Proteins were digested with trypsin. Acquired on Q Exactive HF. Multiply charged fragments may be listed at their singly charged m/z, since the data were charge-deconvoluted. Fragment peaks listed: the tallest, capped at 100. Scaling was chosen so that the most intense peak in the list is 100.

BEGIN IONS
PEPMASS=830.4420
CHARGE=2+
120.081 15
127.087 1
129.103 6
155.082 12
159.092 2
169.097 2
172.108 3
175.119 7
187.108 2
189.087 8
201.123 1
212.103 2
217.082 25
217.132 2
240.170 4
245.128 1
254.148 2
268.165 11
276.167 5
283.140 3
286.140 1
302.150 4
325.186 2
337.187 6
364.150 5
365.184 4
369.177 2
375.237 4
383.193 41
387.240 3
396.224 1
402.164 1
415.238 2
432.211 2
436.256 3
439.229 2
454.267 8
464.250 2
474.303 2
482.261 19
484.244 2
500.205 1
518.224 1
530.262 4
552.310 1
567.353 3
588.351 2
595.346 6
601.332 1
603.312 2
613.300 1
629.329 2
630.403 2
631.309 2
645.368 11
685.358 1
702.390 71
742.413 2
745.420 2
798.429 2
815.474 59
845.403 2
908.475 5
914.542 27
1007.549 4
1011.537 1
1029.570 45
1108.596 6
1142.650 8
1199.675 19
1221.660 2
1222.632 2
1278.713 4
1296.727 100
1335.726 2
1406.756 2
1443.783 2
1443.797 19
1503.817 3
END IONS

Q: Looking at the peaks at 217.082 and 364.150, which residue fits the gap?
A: The match is phenylalanine (F): gap 147.068, residue mass 147.068.

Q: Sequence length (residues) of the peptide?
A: 16 residues in total.

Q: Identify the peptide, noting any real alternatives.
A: SEFPGLDVIGGNVVTR
Confidence: confident, 99%

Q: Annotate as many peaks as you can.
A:
y13	1296.73
y7	702.39
y8	815.47
y10	1029.57
int PGLD	383.19
y9	914.54
b2	217.08
y14	1443.80
y12	1199.68
int PGLDV	482.26
imm F	120.08
int PG	155.08
int PGL	268.17
y6	645.37
a2	189.09
y11	1142.65
y1	175.12
int PGLDVI	595.35
y2	276.17
b3	364.15
y3	375.24
int FPG	302.15
y13-H2O	1278.71
b6	631.31
int FP-CO	217.13
y5	588.35
a6	603.31
b8	845.40
y4	474.30
y7-NH3	685.36
int FP	245.13
int GLD	286.14
b6-H2O	613.30
b5	518.22
int PG-CO	127.09
int VT	201.12

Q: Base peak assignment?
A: m/z 1296.727 is identified as y13, representing the last 13 residues (PGLDVIGGNVVTR), charge 1+.

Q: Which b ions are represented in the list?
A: b2, b3, b5, b6 and b8.